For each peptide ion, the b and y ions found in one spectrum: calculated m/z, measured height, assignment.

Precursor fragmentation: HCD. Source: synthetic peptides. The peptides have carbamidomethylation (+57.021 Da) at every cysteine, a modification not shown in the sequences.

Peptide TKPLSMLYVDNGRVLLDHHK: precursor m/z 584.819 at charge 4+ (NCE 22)
- mz=211.1190 int=0.03 = y3²⁺
- mz=230.1499 int=0.25 = b2
- mz=329.6833 int=0.03 = b6²⁺
- mz=386.2253 int=0.12 = b7²⁺
- mz=421.2306 int=0.03 = y3
- mz=467.7570 int=0.07 = b8²⁺
- mz=468.2565 int=0.11 = y12³⁺
- mz=509.3012 int=0.03 = y8²⁺
- mz=517.2912 int=0.04 = b9²⁺
- mz=522.6110 int=0.16 = y13³⁺
- mz=527.3188 int=0.03 = b5
- mz=536.2576 int=0.01 = y4
- mz=560.3057 int=0.11 = y14³⁺
- mz=574.8046 int=0.03 = b10²⁺
- mz=594.8334 int=0.08 = y10²⁺
- mz=649.3416 int=0.03 = y5
- mz=652.3469 int=0.38 = y11²⁺
- mz=658.3593 int=0.22 = b6
- mz=670.6912 int=0.01 = y17³⁺
- mz=701.8811 int=0.61 = y12²⁺
- mz=703.0421 int=1.00 = y18³⁺
- mz=738.3874 int=0.03 = b13²⁺
- mz=771.4433 int=0.18 = b7
- mz=783.4128 int=0.66 = y13²⁺
- mz=787.9216 int=0.03 = b14²⁺
- mz=839.9548 int=0.12 = y14²⁺
- mz=905.4750 int=0.03 = y15²⁺
- mz=934.5067 int=0.11 = b8
- mz=948.9911 int=0.07 = y16²⁺

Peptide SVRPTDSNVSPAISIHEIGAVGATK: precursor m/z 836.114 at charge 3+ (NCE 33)
- mz=147.1128 int=0.58 = y1
- mz=187.1077 int=0.15 = b2
- mz=248.1605 int=0.42 = y2
- mz=343.2088 int=0.15 = b3
- mz=376.2191 int=0.44 = y4
- mz=429.2092 int=0.15 = b8²⁺
- mz=475.2875 int=0.21 = y5
- mz=478.7434 int=0.15 = b9²⁺
- mz=491.7694 int=0.60 = y10²⁺
- mz=522.2595 int=0.16 = b10²⁺
- mz=603.3461 int=0.48 = y7
- mz=606.3044 int=0.23 = b12²⁺
- mz=656.3362 int=0.36 = b6
- mz=716.4301 int=0.65 = y8
- mz=732.4145 int=0.33 = y15²⁺
- mz=743.3682 int=0.30 = b7
- mz=831.4339 int=0.27 = b16²⁺
- mz=845.4727 int=0.70 = y9
- mz=857.4112 int=1.00 = b8
- mz=895.9552 int=0.47 = b17²⁺
- mz=952.4973 int=0.24 = b18²⁺
- mz=956.4796 int=0.49 = b9
- mz=982.5316 int=0.79 = y10
- mz=983.5156 int=0.36 = y20²⁺
- mz=1016.5266 int=0.29 = b20²⁺
- mz=1043.5116 int=0.93 = b10
- mz=1066.0608 int=0.11 = b21²⁺
- mz=1095.6157 int=0.22 = y11
- mz=1182.6477 int=0.68 = y12
- mz=1211.6014 int=0.58 = b12
- mz=1295.7318 int=0.20 = y13
- mz=1324.6855 int=0.24 = b13
- mz=1411.7175 int=0.25 = b14
- mz=1463.8217 int=0.27 = y15
- mz=1524.8016 int=0.39 = b15

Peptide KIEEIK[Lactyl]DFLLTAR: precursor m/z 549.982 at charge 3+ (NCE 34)
- mz=175.1190 int=0.37 = y1
- mz=230.6475 int=0.02 = y4²⁺
- mz=242.1863 int=0.04 = b2
- mz=246.1561 int=0.08 = y2
- mz=287.1896 int=0.01 = y5²⁺
- mz=347.2037 int=0.45 = y3
- mz=371.2289 int=0.07 = b3
- mz=407.2395 int=0.03 = b6²⁺
- mz=460.2878 int=1.00 = y4
- mz=464.7529 int=0.03 = b7²⁺
- mz=500.2715 int=0.09 = b4
- mz=573.3719 int=0.53 = y5
- mz=613.3555 int=0.28 = b5
- mz=720.4403 int=0.24 = y6
- mz=813.4716 int=0.09 = b6
- mz=835.4672 int=0.37 = y7
- mz=928.4986 int=0.45 = b7
- mz=1035.5834 int=0.03 = y8
- mz=1075.5670 int=0.19 = b8
- mz=1188.6511 int=0.04 = b9

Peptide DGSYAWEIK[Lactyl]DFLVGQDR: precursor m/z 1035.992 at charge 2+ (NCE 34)
- mz=173.0557 int=0.07 = b2
- mz=175.1190 int=0.49 = y1
- mz=260.0877 int=0.29 = b3
- mz=290.1459 int=0.12 = y2
- mz=418.2045 int=0.08 = y3
- mz=423.1510 int=0.07 = b4
- mz=475.2259 int=1.00 = y4
- mz=494.1881 int=0.18 = b5
- mz=574.2944 int=0.44 = y5
- mz=575.2986 int=0.13 = y9²⁺
- mz=680.2675 int=0.09 = b6
- mz=687.3784 int=0.29 = y6
- mz=809.3101 int=0.15 = b7
- mz=834.4468 int=0.87 = y7
- mz=891.4227 int=0.02 = b15²⁺
- mz=922.3941 int=0.06 = b8
- mz=949.4738 int=0.68 = y8
- mz=1122.5103 int=0.02 = b9
- mz=1149.5898 int=0.93 = y9
- mz=1262.6740 int=0.75 = y10
- mz=1391.7166 int=0.71 = y11
- mz=1577.7958 int=0.48 = y12
- mz=1648.8330 int=0.14 = y13

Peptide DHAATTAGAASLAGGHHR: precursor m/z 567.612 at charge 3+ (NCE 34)
- mz=175.1190 int=0.33 = y1
- mz=225.1220 int=0.10 = y3²⁺
- mz=253.0931 int=0.65 = b2
- mz=312.1779 int=0.11 = y2
- mz=324.1302 int=0.30 = b3
- mz=363.1643 int=0.15 = b8²⁺
- mz=395.1674 int=0.16 = b4
- mz=398.6828 int=0.14 = b9²⁺
- mz=506.2582 int=0.10 = y4
- mz=563.2797 int=0.63 = y5
- mz=634.3168 int=1.00 = y6
- mz=668.2998 int=0.12 = b7
- mz=689.3527 int=0.11 = y15²⁺
- mz=725.3213 int=0.35 = b8
- mz=747.4009 int=0.26 = y7
- mz=796.3584 int=0.19 = b9
- mz=834.4329 int=0.42 = y8
- mz=867.3955 int=0.08 = b10
- mz=905.4700 int=0.30 = y9
- mz=1033.5286 int=0.21 = y11
- mz=1104.5657 int=0.12 = y12

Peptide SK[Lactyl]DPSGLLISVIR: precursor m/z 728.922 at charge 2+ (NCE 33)
- mz=175.1190 int=0.48 = y1
- mz=288.1554 int=0.24 = b2
- mz=288.2030 int=0.10 = y2
- mz=403.1823 int=0.33 = b3
- mz=474.3035 int=0.09 = y4
- mz=527.8346 int=0.08 = y10²⁺
- mz=587.3875 int=0.11 = y5
- mz=700.4716 int=0.14 = y6
- mz=870.5771 int=0.10 = y8
- mz=957.6091 int=0.13 = y9
- mz=1054.6619 int=1.00 = y10
- mz=1169.6888 int=0.41 = y11

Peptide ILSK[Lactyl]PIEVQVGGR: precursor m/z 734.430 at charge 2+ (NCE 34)
- mz=175.1190 int=0.04 = y1
- mz=227.1754 int=0.11 = b2
- mz=232.1404 int=0.01 = y2
- mz=289.1619 int=0.03 = y3
- mz=314.2074 int=0.02 = b3
- mz=388.2303 int=0.02 = y4
- mz=477.7720 int=0.07 = y9²⁺
- mz=514.3235 int=0.01 = b4
- mz=516.2889 int=0.04 = y5
- mz=577.8300 int=0.03 = y10²⁺
- mz=615.3573 int=0.08 = y6
- mz=744.3999 int=0.09 = y7
- mz=857.4839 int=0.05 = y8
- mz=954.5367 int=1.00 = y9
- mz=1154.6528 int=0.04 = y10
- mz=1241.6848 int=0.18 = y11
- mz=1354.7689 int=0.01 = y12

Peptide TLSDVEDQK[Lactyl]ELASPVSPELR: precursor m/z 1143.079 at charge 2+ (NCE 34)
- mz=175.1190 int=0.31 = y1
- mz=215.1390 int=0.23 = b2
- mz=288.2030 int=0.30 = y2
- mz=302.1711 int=0.05 = b3
- mz=417.1980 int=0.19 = b4
- mz=514.2984 int=0.43 = y4
- mz=601.3304 int=0.37 = y5
- mz=645.3090 int=0.05 = b6
- mz=760.3359 int=0.05 = b7
- mz=797.4516 int=1.00 = y7
- mz=884.4836 int=0.73 = y8
- mz=888.3945 int=0.05 = b8
- mz=955.5208 int=0.58 = y9
- mz=1068.6047 int=0.41 = y10
- mz=1088.5106 int=0.06 = b9
- mz=1197.6473 int=0.44 = y11
- mz=1397.7634 int=0.24 = y12
- mz=1525.8220 int=0.13 = y13
- mz=1640.8490 int=0.20 = y14
- mz=1769.8916 int=0.15 = y15
- mz=1771.8596 int=0.07 = b16

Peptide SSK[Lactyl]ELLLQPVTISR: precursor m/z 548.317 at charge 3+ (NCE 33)
- mz=175.1190 int=0.08 = y1
- mz=262.1510 int=0.03 = y2
- mz=336.7056 int=0.10 = y6²⁺
- mz=375.1874 int=0.02 = b3
- mz=375.2350 int=0.03 = y3
- mz=476.2827 int=0.27 = y4
- mz=504.2300 int=0.11 = b4
- mz=575.3511 int=0.09 = y5
- mz=617.3141 int=0.17 = b5
- mz=672.4039 int=1.00 = y6
- mz=730.3981 int=0.15 = b6
- mz=800.4625 int=0.08 = y7
- mz=843.4822 int=0.03 = b7
- mz=913.5466 int=0.03 = y8

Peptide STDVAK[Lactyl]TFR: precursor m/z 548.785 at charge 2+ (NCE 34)
- mz=175.1190 int=0.10 = y1
- mz=189.0870 int=0.17 = b2
- mz=304.1139 int=0.32 = b3
- mz=312.1792 int=0.01 = y4²⁺
- mz=322.1874 int=0.07 = y2
- mz=347.6978 int=0.02 = y5²⁺
- mz=388.1953 int=0.01 = b7²⁺
- mz=397.2320 int=0.01 = y6²⁺
- mz=403.1823 int=0.04 = b4
- mz=423.2350 int=0.21 = y3
- mz=474.2195 int=0.02 = b5
- mz=623.3511 int=0.34 = y4
- mz=694.3882 int=1.00 = y5
- mz=793.4567 int=0.40 = y6
- mz=908.4836 int=0.83 = y7
- mz=1009.5313 int=0.02 = y8

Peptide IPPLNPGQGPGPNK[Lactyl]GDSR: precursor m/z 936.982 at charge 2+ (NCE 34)
- mz=175.1190 int=0.09 = y1
- mz=211.1441 int=0.19 = b2
- mz=262.1510 int=0.28 = y2
- mz=308.1969 int=0.13 = b3
- mz=421.2809 int=0.02 = b4
- mz=434.1994 int=0.04 = y4
- mz=500.2463 int=0.02 = y9²⁺
- mz=535.3239 int=0.12 = b5
- mz=634.3155 int=0.01 = y5
- mz=669.8235 int=0.12 = y13²⁺
- mz=689.3981 int=0.01 = b7
- mz=726.8449 int=0.03 = y14²⁺
- mz=831.9133 int=0.08 = y16²⁺
- mz=845.4112 int=0.04 = y7
- mz=880.4398 int=1.00 = y17²⁺
- mz=902.4326 int=0.04 = y8
- mz=999.4854 int=0.15 = y9
- mz=1056.5068 int=0.20 = y10
- mz=1184.5654 int=0.04 = y11
- mz=1241.5869 int=0.09 = y12
- mz=1338.6396 int=0.85 = y13
- mz=1452.6826 int=0.13 = y14
- mz=1565.7666 int=0.04 = y15
- mz=1662.8195 int=0.42 = y16